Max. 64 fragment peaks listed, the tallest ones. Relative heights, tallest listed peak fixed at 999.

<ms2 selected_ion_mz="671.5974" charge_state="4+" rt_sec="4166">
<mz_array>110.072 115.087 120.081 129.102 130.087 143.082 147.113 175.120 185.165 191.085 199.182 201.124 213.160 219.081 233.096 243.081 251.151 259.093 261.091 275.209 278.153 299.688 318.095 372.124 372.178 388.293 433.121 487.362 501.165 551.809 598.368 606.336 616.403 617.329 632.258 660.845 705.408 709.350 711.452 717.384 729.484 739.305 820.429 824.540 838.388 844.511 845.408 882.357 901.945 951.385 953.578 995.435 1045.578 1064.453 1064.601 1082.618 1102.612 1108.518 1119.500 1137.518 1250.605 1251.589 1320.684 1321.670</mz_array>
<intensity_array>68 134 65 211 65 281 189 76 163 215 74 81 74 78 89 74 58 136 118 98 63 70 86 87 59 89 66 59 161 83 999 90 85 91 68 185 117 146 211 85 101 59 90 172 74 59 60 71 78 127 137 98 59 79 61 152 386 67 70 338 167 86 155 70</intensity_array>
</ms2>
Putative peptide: AAIVHNVDSDDLISMGSNDIEVLKK
Probability: 99%
Mods: none
Molecular formula: C114H191N31O41S
Monoisotopic mass: 2682.3534 Da
Error: +2.6 ppm
Explained intensity: 43%
Backbone bonds with an ion: 17 of 24
Taxon: Homo sapiens
Observed mass: 2682.360 Da
Order not fixed by the main ion series: I3-N6, S9-D11, S17-N18
Fragment annotation: 110.07 is imm. H, 115.09 is a2, 129.10 is y1-18, 130.09 is y1-17, 143.08 is b2, 147.11 is y1, 275.21 is y2, 318.10 is int. DSD, 388.29 is y3, 433.12 is int. DSDD, 487.36 is y4, 551.81 is y10^2+, 606.34 is b6, 616.40 is y5, 617.33 is y11^2+, 660.85 is y12^2+, 705.41 is b7, 717.38 is y13^2+, 729.48 is y6, 820.43 is b8, 844.51 is y7, 1045.58 is y9, 1102.61 is y10, 1119.50 is b11-18, 1137.52 is b11, 1250.61 is b12, 1320.68 is y12

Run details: Species of origin: Homo sapiens. Experimental condition: clinical group: histologically normal; time: adult; material: spinal cord; extract: basic reversed-phase peptide fractionation; method: basic reversed-phase fractionation, LTQ Orbitrap Elite; fraction: 10. The sample was digested using trypsin. The technique used to fragment the peptides was HCD.